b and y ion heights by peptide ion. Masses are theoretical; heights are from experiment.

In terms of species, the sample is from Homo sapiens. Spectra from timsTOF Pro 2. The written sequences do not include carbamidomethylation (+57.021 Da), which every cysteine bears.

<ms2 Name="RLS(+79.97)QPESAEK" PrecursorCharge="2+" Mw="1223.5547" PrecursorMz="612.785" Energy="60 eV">
<MZ>270.192 276.155 347.193 434.225 437.191 563.267 565.249 660.320 788.378 791.345 878.377 949.414 1078.456</MZ>
<RelativeIntensity>1.00 0.85 0.67 0.84 0.14 0.61 0.38 0.41 0.27 0.41 0.21 0.33 0.29</RelativeIntensity>
<assignment>"b2" "y2" "y3" "y4" "b3" "y5" "b4" "y6" "y7" "b6" "b7" "b8" "b9"</assignment>
</ms2>

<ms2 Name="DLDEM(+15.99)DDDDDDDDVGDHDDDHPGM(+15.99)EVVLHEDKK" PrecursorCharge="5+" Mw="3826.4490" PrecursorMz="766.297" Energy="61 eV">
<MZ>229.118 275.208 344.145 390.235 473.188 519.277 620.223 650.832 656.336 699.358 769.420 825.401 850.277 868.489 940.428 967.557 1008.958 1094.982 1096.600 1300.657 1397.709</MZ>
<RelativeIntensity>1.00 0.52 0.48 0.55 0.60 0.63 0.56 0.46 0.60 0.70 0.24 0.80 0.12 0.53 0.96 0.21 0.47 0.49 0.55 0.50 0.73</RelativeIntensity>
<assignment>"b2" "y2" "b3" "y3" "b4" "y4" "b5" "y11²⁺" "y5" "y12²⁺" "y6" "y14²⁺" "b7" "y7" "y16²⁺" "y8" "y17²⁺" "y19²⁺" "y9" "y11" "y12"</assignment>
</ms2>

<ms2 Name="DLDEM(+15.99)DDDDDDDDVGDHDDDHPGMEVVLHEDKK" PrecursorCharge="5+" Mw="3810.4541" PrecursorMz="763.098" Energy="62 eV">
<MZ>229.118 275.208 328.672 344.145 385.214 390.235 473.188 484.282 519.277 548.803 614.324 620.223 642.834 656.336 691.361 735.250 759.890 769.420 817.404 850.277 868.489 874.917 932.431 967.557 1000.960 1032.324 1058.474 1080.331 1086.984 1096.600 1136.519 1195.358 1227.640 1251.546 1284.662 1366.573 1381.714 1518.773 1633.800 1696.529 1748.827 1811.556 1863.854</MZ>
<RelativeIntensity>0.47 0.37 0.40 0.18 0.36 0.17 0.23 0.37 0.25 0.20 0.31 0.12 0.26 0.68 1.00 0.17 0.37 0.16 0.26 0.09 0.19 0.38 0.23 0.26 0.28 0.20 0.14 0.16 0.11 0.14 0.19 0.17 0.19 0.14 0.17 0.25 0.24 0.15 0.18 0.03 0.03 0.11 0.04</RelativeIntensity>
<assignment>"b2" "y2" "y5²⁺" "b3" "y6²⁺" "y3" "b4" "y8²⁺" "y4" "y9²⁺" "y10²⁺" "b5" "y11²⁺" "y5" "y12²⁺" "b6" "y13²⁺" "y6" "y14²⁺" "b7" "y7" "y15²⁺" "y16²⁺" "y8" "y17²⁺" "b18²⁺" "y18²⁺" "b9" "y19²⁺" "y9" "y20²⁺" "b10" "y10" "y22²⁺" "y11" "y24²⁺" "y12" "y13" "y14" "b15" "y15" "b16" "y16"</assignment>
</ms2>